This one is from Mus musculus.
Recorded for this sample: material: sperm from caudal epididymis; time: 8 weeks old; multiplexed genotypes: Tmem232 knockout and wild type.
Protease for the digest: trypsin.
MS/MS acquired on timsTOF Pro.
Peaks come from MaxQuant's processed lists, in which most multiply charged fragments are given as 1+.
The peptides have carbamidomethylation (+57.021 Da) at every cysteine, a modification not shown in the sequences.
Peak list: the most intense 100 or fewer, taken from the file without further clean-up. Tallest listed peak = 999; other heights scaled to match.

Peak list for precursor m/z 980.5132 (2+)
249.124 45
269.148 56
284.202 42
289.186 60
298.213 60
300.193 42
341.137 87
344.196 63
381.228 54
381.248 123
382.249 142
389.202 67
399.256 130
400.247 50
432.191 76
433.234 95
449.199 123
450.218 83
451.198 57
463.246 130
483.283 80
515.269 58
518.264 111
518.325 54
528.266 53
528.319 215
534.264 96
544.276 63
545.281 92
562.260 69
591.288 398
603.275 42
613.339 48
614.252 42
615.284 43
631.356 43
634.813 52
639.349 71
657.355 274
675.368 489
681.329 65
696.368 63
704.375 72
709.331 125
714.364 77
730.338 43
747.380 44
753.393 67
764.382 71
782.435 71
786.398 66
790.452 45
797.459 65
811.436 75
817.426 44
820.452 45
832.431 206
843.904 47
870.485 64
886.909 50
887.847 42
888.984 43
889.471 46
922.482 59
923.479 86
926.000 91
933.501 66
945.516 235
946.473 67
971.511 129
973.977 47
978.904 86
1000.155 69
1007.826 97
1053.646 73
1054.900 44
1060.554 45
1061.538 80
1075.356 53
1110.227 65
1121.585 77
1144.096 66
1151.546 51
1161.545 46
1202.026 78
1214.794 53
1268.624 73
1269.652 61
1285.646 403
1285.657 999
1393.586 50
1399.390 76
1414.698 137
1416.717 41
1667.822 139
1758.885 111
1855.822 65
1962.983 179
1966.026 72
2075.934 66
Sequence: AILTFEPQDIQIGMNAAK
Reliability: 99%
Other possibilities: none found
Error: -0.9 ppm; Observed mass: 1959.012 Da; Order not shown by the fragments: A1-L3, P7-Q8, M14-N15, A16-K18
Peak labels: y3 at 289.186; y5 at 534.264; y6 at 591.288; y7 at 704.375; y8 at 832.431; y9 at 945.516; y10 at 1060.554; y12 at 1285.657; y13 at 1414.698; b3 at 298.213; b4 at 399.256; b6 at 675.368; y12-NH3 at 1268.624; y12-NH3(2+) at 634.813; y16-NH3 at 1758.885; b4-H2O at 381.248; b5-H2O at 528.319; b6-H2O at 657.355; prec-H2O(2+) at 971.511; internal TF at 249.124